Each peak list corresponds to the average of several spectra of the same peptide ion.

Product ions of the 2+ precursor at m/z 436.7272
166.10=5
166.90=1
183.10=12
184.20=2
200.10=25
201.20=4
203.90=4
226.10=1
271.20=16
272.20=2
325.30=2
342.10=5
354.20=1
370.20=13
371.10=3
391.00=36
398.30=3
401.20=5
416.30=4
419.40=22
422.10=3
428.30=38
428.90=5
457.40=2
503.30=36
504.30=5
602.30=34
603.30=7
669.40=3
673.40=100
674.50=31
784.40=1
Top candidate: AQAVSPDGK (very high, 99%)
PTMs: none
Molecular formula: C36H61N11O14
Theoretical neutral mass: 871.4399 Da
Matched intensity: 70%
Bonds covered: 6 of 8
Source protein: L-2-hydroxyglutarate dehydrogenase (lhgD, P37339)
Residues: 347-355
Residues the ladder does not order: P6-D7, G8-K9
Fragment matches: y4 at 416.30, y5 at 503.30, y6 at 602.30, y7 at 673.40, y8++ at 401.20, b2 at 200.10, b3 at 271.20, b4 at 370.20, b5 at 457.40, b7 at 669.40, y4-H2O at 398.30, y8-NH3 at 784.40, b2-NH3 at 183.10, b4 isotope at 371.10, y5 isotope at 504.30, y6 isotope at 603.30, y7 isotope at 674.50

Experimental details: organism=Escherichia coli. Frag. method: CID. Fragment m/z values are accurate only to about 0.5.